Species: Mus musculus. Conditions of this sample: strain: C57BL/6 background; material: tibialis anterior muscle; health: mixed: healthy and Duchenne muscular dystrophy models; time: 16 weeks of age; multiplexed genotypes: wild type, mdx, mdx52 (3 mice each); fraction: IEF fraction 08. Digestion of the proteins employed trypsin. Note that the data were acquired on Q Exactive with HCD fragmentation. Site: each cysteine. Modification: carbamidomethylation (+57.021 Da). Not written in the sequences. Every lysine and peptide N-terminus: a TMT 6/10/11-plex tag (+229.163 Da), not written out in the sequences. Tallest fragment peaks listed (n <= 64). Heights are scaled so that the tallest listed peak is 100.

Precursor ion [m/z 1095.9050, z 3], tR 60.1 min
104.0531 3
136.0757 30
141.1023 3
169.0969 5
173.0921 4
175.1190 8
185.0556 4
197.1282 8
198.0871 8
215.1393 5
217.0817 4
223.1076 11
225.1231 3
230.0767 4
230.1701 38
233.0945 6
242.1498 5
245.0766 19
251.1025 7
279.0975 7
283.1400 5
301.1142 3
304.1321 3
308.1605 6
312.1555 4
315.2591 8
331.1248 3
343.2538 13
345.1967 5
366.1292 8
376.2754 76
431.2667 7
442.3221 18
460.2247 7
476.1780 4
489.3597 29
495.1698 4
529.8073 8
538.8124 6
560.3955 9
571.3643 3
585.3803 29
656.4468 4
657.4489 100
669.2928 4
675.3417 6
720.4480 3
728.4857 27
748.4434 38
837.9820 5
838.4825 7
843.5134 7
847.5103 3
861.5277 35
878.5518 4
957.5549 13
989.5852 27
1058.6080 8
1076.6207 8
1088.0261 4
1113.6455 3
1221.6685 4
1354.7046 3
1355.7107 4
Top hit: IVE(+14.02)YLQSYDEITAMTGDGVNDAPALK
Confidence in the match: probable, 90%
PTMs: methylation on E3
Calculated monoisotopic mass: 3284.6892 Da
Explained intensity: 85%
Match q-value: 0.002
Source protein: Sarcoplasmic/endoplasmic reticulum calcium ATPase 1 (Atp2a1, Q8R429)
Protein positions: 687-712
Observed mass: 3284.693 Da
Annotation: immonium M = 104.0531, immonium Y = 136.0757, internal AP-CO = 141.1023, internal AP = 169.0969, internal TA = 173.0921, internal IT-H2O = 197.1282, internal IT = 215.1393, internal DE-CO = 217.0817, internal SY-CO = 223.1076, internal ND = 230.0767, cleaved tag = 230.1701, internal MT = 233.0945, internal LQ = 242.1498, internal DE = 245.0766, internal SY = 251.1025, internal YD = 279.0975, internal NDA = 301.1142, internal TAM = 304.1321, a1 = 315.2591, internal TGDG = 331.1248, b1 = 343.2538, internal SYD = 366.1292, y1 = 376.2754, b2 = 442.3221, y2 = 489.3597, internal SYDE = 495.1698, y3 = 560.3955, b3 = 585.3803, y4 = 657.4489, a4 = 720.4480, y5 = 728.4857, b4 = 748.4434, y6 = 843.5134, b5 = 861.5277, y7 = 957.5549, b6 = 989.5852, b7-H2O = 1058.6080, b7 = 1076.6207, y9 = 1113.6455, b8-H2O = 1221.6685, b9 = 1354.7046, b9 M+1 = 1355.7107